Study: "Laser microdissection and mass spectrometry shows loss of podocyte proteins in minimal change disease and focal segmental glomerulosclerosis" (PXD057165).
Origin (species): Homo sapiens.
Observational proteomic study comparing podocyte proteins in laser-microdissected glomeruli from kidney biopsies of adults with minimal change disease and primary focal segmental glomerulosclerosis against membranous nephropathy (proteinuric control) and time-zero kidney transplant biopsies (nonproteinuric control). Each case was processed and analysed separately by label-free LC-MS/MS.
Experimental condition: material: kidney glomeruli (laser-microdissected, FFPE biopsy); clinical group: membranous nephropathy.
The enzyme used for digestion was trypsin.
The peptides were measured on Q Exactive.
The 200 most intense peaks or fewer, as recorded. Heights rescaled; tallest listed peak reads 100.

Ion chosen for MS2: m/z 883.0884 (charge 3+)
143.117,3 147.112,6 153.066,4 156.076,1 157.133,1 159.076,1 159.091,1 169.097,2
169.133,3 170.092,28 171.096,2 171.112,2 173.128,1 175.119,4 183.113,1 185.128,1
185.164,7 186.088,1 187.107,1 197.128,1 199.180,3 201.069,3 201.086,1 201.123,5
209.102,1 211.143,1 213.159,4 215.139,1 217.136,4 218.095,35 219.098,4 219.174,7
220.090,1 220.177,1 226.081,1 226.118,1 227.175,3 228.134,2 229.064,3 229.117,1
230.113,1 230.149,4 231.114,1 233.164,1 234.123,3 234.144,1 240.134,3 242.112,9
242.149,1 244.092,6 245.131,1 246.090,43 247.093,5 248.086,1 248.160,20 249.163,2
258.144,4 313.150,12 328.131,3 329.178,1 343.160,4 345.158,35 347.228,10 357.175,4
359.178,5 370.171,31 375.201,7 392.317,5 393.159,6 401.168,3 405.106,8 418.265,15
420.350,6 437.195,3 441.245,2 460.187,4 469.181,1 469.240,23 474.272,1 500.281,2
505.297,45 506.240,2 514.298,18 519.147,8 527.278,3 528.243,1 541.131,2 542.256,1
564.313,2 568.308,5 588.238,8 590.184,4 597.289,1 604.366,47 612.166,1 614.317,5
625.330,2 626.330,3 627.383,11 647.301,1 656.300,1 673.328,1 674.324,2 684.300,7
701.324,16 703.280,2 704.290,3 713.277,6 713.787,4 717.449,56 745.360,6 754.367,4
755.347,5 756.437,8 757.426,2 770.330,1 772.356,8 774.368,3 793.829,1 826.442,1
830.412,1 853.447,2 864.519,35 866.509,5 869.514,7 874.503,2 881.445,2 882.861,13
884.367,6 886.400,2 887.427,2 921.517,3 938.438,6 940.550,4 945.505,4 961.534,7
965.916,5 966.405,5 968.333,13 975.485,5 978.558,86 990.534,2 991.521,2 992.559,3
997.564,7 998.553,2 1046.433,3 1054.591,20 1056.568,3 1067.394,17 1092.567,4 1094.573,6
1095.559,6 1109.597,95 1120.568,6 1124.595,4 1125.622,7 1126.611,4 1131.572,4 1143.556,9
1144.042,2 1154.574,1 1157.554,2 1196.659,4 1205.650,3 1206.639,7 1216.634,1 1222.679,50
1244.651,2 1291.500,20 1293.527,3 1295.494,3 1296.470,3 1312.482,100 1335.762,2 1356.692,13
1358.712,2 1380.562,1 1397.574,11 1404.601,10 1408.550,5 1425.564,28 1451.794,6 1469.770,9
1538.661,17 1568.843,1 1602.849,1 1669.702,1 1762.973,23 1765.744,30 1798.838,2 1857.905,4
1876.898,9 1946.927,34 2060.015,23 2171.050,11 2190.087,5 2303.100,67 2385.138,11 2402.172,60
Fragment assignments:
m/z 147.112: y(1)
m/z 248.160: y(2)
m/z 347.228: y(3)
m/z 418.265: y(4)
m/z 505.297: y(5)
m/z 604.366: y(6)
m/z 717.449: y(7)
m/z 864.519: y(8)
m/z 978.558: y(9)
m/z 1109.597: y(10)
m/z 1222.679: y(11)
m/z 1335.762: y(12)
m/z 938.438: y(16)²⁺
m/z 1946.927: y(17)
m/z 2060.015: y(18)
m/z 2303.100: y(20)
m/z 2402.172: y(21)
m/z 246.090: b(2)
m/z 345.158: b(3)
m/z 460.187: b(4)
m/z 588.238: b(5)
m/z 701.324: b(6)
m/z 772.356: b(7)
m/z 886.400: b(8)
m/z 1046.433: b(9)
m/z 1312.482: b(11)
m/z 1425.564: b(12)
m/z 1538.661: b(13)
m/z 1669.702: b(14)
m/z 230.149: y(2)-H2O
m/z 201.123: y(4)-NH3²⁺
m/z 961.534: y(9)-NH3
m/z 1092.567: y(10)-NH3
m/z 1205.650: y(11)-NH3
m/z 1857.905: y(16)-H2O
m/z 2171.050: y(19)-NH3
m/z 2385.138: y(21)-NH3
m/z 229.064: b(2)-NH3
m/z 328.131: b(3)-NH3
m/z 684.300: b(6)-NH3
m/z 755.347: b(7)-NH3
m/z 1408.550: b(12)-NH3
m/z 1765.744: b(15)-H2O
m/z 218.095: a(2)
m/z 673.328: a(6)
m/z 1397.574: a(12)
m/z 143.117: internal AV-CO
m/z 157.133: internal LA-CO
m/z 159.076: internal SA
m/z 169.097: internal VS-H2O
m/z 171.112: internal AV
m/z 185.128: internal LA
m/z 185.164: internal LV-CO
m/z 186.088: internal AN
m/z 187.107: internal VS
m/z 199.180: internal IL-CO
m/z 213.159: internal LV
m/z 217.136: internal LM-CO
m/z 227.175: internal IL
m/z 231.114: internal MV
m/z 240.134: internal VSA-H2O
m/z 242.149: internal QL
m/z 244.092: internal DQ
m/z 245.131: internal LM
m/z 258.144: internal VSA
m/z 343.160: internal VDQ
m/z 357.175: internal DQL
m/z 375.201: internal NFL
m/z 393.159: internal MNF
m/z 474.272: internal NFLV
m/z 506.240: internal LMNF
m/z 541.131: internal NC(+57.02)ED(+21.98)
m/z 219.098: a(2)+i
m/z 247.093: b(2)+i
m/z 249.163: y(2)+i
Candidate sequences: {"NMVDQLANC(+57.02)EDILMNFLVSAVTK plus a sodium ion in place of a proton (+21.982 Da), site not determined": "probable, 90%"}